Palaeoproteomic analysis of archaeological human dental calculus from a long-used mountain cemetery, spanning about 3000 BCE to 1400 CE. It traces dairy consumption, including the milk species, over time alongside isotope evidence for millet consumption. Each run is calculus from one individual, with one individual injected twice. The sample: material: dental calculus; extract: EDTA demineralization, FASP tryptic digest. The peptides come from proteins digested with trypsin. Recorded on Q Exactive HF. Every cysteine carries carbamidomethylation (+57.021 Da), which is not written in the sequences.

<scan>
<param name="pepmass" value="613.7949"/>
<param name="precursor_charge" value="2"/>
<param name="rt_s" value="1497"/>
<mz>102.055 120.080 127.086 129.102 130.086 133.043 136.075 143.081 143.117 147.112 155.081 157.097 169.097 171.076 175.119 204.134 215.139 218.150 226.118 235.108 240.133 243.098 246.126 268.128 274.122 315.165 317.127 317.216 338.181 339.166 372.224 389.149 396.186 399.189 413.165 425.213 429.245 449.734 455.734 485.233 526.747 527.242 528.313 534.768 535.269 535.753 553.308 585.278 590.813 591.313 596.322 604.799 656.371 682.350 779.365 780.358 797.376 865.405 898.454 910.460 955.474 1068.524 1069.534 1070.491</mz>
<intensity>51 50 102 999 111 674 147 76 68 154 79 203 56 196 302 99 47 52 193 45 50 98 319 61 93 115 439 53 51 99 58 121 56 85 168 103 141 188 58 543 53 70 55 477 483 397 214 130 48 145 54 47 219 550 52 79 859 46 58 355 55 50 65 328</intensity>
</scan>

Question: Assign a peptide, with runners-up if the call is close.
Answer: {"GVCLN(+0.98)EKSYR": "near certain"}

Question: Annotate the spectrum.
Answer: 175.119 = y1, 338.181 = y2, 425.213 = y3, 553.308 = y4, 682.350 = y5, 797.376 = y6, 399.189 = y6^2, 910.460 = y7, 455.734 = y7^2, 1070.491 = y8, 535.753 = y8^2, 585.278 = y9^2, 157.097 = b2, 317.127 = b3, 779.365 = y6-H2O, 129.102 = a2, 246.126 = int(CL-CO), 274.122 = int(CL), 389.149 = int(CLN(+0.98)), 102.055 = imm. E, 133.043 = imm. C(cam), 136.075 = imm. Y

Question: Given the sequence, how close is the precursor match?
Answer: With a calculated m/z of 613.7953, the error comes to -0.7 ppm.